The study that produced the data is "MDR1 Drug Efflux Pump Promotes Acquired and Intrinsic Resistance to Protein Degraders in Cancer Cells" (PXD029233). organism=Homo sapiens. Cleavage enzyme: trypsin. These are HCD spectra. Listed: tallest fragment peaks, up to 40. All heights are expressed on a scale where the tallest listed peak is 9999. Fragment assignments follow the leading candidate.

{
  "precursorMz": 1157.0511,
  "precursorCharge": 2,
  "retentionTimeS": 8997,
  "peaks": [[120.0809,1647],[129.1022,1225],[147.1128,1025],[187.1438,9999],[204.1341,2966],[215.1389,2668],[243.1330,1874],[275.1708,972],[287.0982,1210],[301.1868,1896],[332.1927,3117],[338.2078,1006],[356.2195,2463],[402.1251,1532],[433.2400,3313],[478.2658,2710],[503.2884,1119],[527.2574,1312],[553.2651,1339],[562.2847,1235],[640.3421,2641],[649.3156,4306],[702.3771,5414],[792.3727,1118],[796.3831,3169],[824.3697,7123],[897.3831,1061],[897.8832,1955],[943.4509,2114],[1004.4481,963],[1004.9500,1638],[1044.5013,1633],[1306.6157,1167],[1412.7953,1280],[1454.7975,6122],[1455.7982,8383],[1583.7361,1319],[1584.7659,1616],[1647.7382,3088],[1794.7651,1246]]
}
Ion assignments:
- 120.0809: Imm-F
- 129.1022: y1-H2O
- 147.1128: y1
- 204.1341: y2
- 215.1389: a2
- 243.1330: b2
- 301.1868: y3
- 338.2078: b3-H2O
- 356.2195: b3
- 503.2884: b4
- 792.3727: y16-CH4SO^2
- 824.3697: y16^2
- 897.3831: y17-NH3^2
- 897.8832: y17-NH3^2+i
- 1583.7361: y16-CH4SO
- 1647.7382: y16
Best candidate: ELLFYPPSM[Oxidation]EAVVSGESC[Carbamidomethyl]PGK [fairly confident]
Modifications: oxidation on M9 and carbamidomethylation on C18
Molecular formula: C102H157N23O34S2
Calculated mass: 2312.0705 Da
Mass error: +7.4 ppm
Bond coverage: 7 of 20
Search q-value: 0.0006